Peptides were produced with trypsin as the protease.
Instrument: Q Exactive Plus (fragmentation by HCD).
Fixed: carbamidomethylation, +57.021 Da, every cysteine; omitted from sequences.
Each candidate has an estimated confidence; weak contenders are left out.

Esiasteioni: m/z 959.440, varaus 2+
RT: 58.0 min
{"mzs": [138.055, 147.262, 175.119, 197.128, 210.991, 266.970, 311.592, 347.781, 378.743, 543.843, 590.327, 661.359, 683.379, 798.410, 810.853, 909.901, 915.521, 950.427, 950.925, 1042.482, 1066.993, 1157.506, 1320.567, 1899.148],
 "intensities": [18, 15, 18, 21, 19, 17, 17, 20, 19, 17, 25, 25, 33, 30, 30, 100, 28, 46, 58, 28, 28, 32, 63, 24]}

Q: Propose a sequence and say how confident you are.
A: VPTNWYDEDHASQISR
Confidence in the match: confident, 99%
Next best: none found

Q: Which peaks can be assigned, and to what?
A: y15²⁺ (909.901) | y11 (1320.567) | parent-NH3²⁺ (950.925) | parent-H2O²⁺ (950.427) | y10 (1157.506) | y13²⁺ (810.853) | y7 (798.410) | y9 (1042.482) | y5 (590.327) | y6 (661.359) | b2 (197.128) | y1 (175.119)

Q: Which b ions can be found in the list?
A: b2.

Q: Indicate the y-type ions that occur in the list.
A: y1, y5, y6, y7, y9, y10, y11, y13 and y15.